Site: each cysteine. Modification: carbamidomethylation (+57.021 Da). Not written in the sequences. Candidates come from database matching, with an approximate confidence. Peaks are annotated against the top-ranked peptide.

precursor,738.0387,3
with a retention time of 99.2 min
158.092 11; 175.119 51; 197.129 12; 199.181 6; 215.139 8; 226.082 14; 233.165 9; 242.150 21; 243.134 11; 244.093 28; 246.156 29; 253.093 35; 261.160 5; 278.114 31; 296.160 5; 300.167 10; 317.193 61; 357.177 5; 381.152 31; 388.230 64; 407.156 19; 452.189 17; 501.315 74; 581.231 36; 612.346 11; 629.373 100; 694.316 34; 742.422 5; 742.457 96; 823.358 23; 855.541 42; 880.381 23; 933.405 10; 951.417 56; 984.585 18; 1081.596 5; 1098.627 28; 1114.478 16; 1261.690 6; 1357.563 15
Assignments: 629.37 is y6 | 742.46 is y7 | 501.32 is y5 | 388.23 is y4 | 317.19 is y3 | 951.42 is b9 | 175.12 is y1 | 855.54 is y8 | 581.23 is b5 | 253.09 is b2 | 694.32 is b6 | 381.15 is b3 | 278.11 is internal YN | 246.16 is y2 | 1098.63 is y10 | 244.09 is internal NE | 880.38 is b8 | 823.36 is b7 | 242.15 is internal LQ | 407.16 is internal YNE | 984.59 is y9 | 452.19 is b4 | 1114.48 is b10 | 1357.56 is b12 | 226.08 is internal NE-H2O | 612.35 is y6-NH3 | 243.13 is internal EL | 158.09 is y1-NH3 | 300.17 is y3-NH3 | 933.41 is b9-H2O | 215.14 is internal EL-CO | 1261.69 is y11 | 1081.60 is y10-NH3 | 357.18 is internal NEL
Top candidate: DHQAELEGAYNELLQLAAAR
Confidence: very strong
Modified residues: none
Formula: C95H150N28O33
Calculated mass: 2211.0920 Da
Precursor error: +1.0 ppm
Intensity explained: 96%
Cleavages seen: 18 of 19
Observed mass: 2211.094 Da

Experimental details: Enzymatic digestion was performed using trypsin. MS used: Q Exactive.